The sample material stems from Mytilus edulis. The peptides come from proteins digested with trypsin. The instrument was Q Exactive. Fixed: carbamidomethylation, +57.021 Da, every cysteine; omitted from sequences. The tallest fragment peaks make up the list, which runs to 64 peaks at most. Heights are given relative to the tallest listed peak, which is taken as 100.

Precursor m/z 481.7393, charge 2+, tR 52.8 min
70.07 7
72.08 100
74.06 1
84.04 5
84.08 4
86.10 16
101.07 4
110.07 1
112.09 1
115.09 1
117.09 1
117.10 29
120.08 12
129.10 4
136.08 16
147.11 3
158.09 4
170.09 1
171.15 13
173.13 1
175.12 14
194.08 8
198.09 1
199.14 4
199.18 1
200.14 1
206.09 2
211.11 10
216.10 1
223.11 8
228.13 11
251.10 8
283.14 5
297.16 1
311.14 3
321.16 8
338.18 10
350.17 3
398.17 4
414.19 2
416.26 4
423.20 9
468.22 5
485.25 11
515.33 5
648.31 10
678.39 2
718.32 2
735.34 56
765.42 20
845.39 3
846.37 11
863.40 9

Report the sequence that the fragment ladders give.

Given a precursor m/z of 481.7393 and a charge of 2+, the neutral mass equals 961.464 Da.

y series from the C-terminal end, starting value H2O + H+ (19.018):
y1 175.12: +156.10 = R
y2 338.18: +163.06 = Y
y3 485.25: +147.07 = F
y4 648.31: +163.06 = Y
y5 735.34: +87.03 = S
y6 863.40: +128.06 = Q
Delta mass, final y ion to intact peptide (MH+): 99.07 = V

The sequence assigned to this spectrum is VQSYFYR, and its computed mass is 961.466 Da.

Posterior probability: 99%
Marked peaks:
  72.08 V immonium
  84.04 Q-NH3 immonium
  101.07 Q immonium
  112.09 R-NH3 immonium
  120.08 F immonium
  136.08 Y immonium
  158.09 y1-NH3
  175.12 y1
  198.09 int. QS-H2O
  200.14 a2
  211.11 b2-NH3
  216.10 int. QS
  223.11 int. SY-CO
  228.13 b2
  251.10 int. SY
  283.14 int. YF-CO
  297.16 b3-H2O
  311.14 int. YF
  321.16 y2-NH3
  338.18 y2
  398.17 int. SYF
  423.20 y6-H2O^2+
  468.22 y3-NH3
  485.25 y3
  648.31 y4
  718.32 y5-NH3
  735.34 y5
  845.39 y6-H2O
  846.37 y6-NH3
  863.40 y6
Apparently also in the isolation window: VVSYVIAGR [z=2] - b2 199.14, y4 416.26, y5 515.33, y6 678.39, y7 765.42